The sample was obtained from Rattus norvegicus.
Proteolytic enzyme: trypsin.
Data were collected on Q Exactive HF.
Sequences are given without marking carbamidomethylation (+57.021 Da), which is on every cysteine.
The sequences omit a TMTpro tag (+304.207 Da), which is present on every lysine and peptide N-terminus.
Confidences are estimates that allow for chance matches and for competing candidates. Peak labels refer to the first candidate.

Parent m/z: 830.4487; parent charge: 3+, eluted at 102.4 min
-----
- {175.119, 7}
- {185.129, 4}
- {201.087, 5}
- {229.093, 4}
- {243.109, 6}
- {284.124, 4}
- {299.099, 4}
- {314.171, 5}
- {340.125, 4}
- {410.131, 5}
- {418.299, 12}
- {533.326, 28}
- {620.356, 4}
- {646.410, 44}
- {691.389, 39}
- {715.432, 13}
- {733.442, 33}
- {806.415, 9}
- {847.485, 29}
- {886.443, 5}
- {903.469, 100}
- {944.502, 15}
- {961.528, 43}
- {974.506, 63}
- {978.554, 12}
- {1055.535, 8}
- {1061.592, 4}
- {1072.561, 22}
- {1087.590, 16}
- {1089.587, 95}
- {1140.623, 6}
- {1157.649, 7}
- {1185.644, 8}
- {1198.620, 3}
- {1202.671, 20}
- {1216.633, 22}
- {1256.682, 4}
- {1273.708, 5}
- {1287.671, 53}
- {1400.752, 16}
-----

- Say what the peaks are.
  {"y1": 175.119, "int IA": 185.129, "int AE": 201.087, "int NN": 229.093, "int NQ": 243.109, "int APD": 284.124, "int IAE": 314.171, "b1": 418.299, "b2": 533.326, "y5": 620.356, "b3": 646.410, "y6": 691.389, "b4-H2O": 715.432, "b4": 733.442, "y7": 806.415, "b5": 847.485, "y8-NH3": 886.443, "y8": 903.469, "b6-NH3": 944.502, "b6": 961.528, "y9": 974.506, "a7": 1061.592, "b7-NH3": 1072.561, "y10": 1087.590, "b7": 1089.587, "b8-NH3": 1185.644, "y11-H2O": 1198.620, "b8": 1202.671, "y11": 1216.633, "b9-NH3": 1256.682, "b9": 1273.708, "y12": 1287.671, "y13": 1400.752}

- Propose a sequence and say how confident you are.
  * IDLSNNQIAEIAPDAFQGLR, firm

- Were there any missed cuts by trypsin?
  None present.

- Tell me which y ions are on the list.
  y1, y5, y6, y7, y8, y9, y10, y11, y12 and y13.

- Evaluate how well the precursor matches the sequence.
  With a calculated m/z of 830.4488, the error comes to -0.1 ppm.

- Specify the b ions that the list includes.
  b1, b2, b3, b4, b5, b6, b7, b8 and b9.